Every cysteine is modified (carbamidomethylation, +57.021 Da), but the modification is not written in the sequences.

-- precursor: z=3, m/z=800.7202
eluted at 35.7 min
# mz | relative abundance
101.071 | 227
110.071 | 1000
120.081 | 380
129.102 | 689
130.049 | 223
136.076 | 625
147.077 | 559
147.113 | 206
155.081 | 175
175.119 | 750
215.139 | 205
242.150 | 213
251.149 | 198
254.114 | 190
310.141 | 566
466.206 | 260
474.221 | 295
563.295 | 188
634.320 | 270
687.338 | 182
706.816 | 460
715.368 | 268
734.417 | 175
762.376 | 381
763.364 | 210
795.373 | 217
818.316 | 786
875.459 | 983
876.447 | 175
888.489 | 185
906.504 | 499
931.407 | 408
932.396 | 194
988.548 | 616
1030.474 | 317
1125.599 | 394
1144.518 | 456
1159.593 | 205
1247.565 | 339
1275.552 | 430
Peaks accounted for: 175.119 y1 +R; 634.320 y6; 762.376 y7 +Q; 875.459 y8 +L; 988.548 y9 +I; 1125.599 y10 +H; 563.295 y10^2; 818.316 b7; 931.407 b8 +L; 466.206 b8^2; 1030.474 b9 +V; 1144.518 b10 +N; 1275.552 b11 +M; 706.816 b12^2 +H; 763.364 b13^2 +I; 876.447 y16-NH3^2; 1247.565 a11; 242.150 int LQ; 251.149 int HI; 101.071 imm. Q; 110.071 imm. H
Candidate sequences:
- NRCNSADLVNMHILQASTAER, high
Modifications: only the fixed ones
Error: -1.9 ppm
Explained intensity: 60%
Neutral mass: 2399.139 Da
Order not fixed by the main ion series: N1-D7, A16-E20

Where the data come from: Recorded for this sample: run type: standard. The peptide ions were fragmented by HCD. Origin: chemical peptide synthesis.